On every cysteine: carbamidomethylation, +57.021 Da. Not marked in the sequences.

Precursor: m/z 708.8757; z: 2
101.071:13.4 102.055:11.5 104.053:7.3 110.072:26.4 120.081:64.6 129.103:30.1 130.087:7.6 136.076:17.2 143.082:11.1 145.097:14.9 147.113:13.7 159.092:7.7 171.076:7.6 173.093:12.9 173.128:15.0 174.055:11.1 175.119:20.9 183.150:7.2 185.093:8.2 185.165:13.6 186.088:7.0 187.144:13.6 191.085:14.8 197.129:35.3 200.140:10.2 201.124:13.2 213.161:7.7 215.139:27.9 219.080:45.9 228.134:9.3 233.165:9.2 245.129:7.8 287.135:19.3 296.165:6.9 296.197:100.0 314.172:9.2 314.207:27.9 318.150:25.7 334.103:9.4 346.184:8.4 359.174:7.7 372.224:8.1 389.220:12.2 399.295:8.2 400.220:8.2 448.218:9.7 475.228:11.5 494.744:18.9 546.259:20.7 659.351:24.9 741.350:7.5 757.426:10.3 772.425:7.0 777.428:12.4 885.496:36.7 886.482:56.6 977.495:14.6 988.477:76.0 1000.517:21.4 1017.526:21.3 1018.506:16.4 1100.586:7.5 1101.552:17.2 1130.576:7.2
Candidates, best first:
* TANLMNLLAENGR, probability 99%
Modifications: none
Theoretical neutral mass: 1415.7191 Da
Precursor mass error: +12.5 ppm
Intensity explained: 24%
From protein: ATP synthase peripheral stalk subunit OSCP, mitochondrial (Atp5po, Q9DB20)
Precursor neutral mass: 1415.737 Da
Termini: one end was not made by the enzyme
Peaks accounted for:
101.071:13.4(unassigned) 102.055:11.5(imm E) 104.053:7.3(imm M) 110.072:26.4(unassigned) 120.081:64.6(unassigned) 129.103:30.1(unassigned) 130.087:7.6(unassigned) 136.076:17.2(unassigned) 143.082:11.1(unassigned) 145.097:14.9(a2) 147.113:13.7(unassigned) 159.092:7.7(unassigned) 171.076:7.6(unassigned) 173.093:12.9(b2) 173.128:15.0(unassigned) 174.055:11.1(unassigned) 175.119:20.9(y1) 183.150:7.2(unassigned) 185.093:8.2(unassigned) 185.165:13.6(unassigned) 186.088:7.0(unassigned) 187.144:13.6(unassigned) 191.085:14.8(unassigned) 197.129:35.3(unassigned) 200.140:10.2(unassigned) 201.124:13.2(unassigned) 213.161:7.7(unassigned) 215.139:27.9(unassigned) 219.080:45.9(unassigned) 228.134:9.3(unassigned) 233.165:9.2(unassigned) 245.129:7.8(unassigned) 287.135:19.3(b3) 296.165:6.9(unassigned) 296.197:100.0(unassigned) 314.172:9.2(internal LAE) 314.207:27.9(unassigned) 318.150:25.7(unassigned) 334.103:9.4(unassigned) 346.184:8.4(y3) 359.174:7.7(internal NLM) 372.224:8.1(a4) 389.220:12.2(unassigned) 399.295:8.2(unassigned) 400.220:8.2(b4) 448.218:9.7(unassigned) 475.228:11.5(y4) 494.744:18.9(unassigned) 546.259:20.7(y5) 659.351:24.9(y6) 741.350:7.5(b7-17) 757.426:10.3(unassigned) 772.425:7.0(y7) 777.428:12.4(unassigned) 885.496:36.7(unassigned) 886.482:56.6(y8) 977.495:14.6(unassigned) 988.477:76.0(unassigned) 1000.517:21.4(unassigned) 1017.526:21.3(y9) 1018.506:16.4(unassigned) 1100.586:7.5(unassigned) 1101.552:17.2(unassigned) 1130.576:7.2(unassigned)

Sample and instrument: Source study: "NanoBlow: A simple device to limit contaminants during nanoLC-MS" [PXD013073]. The origin of the sample is Mus musculus. Recorded for this sample: material: brain tryptic digest; dose: 100 ng peptide injected. Protease: trypsin. Fragmentation was carried out by HCD, with Q Exactive as the instrument.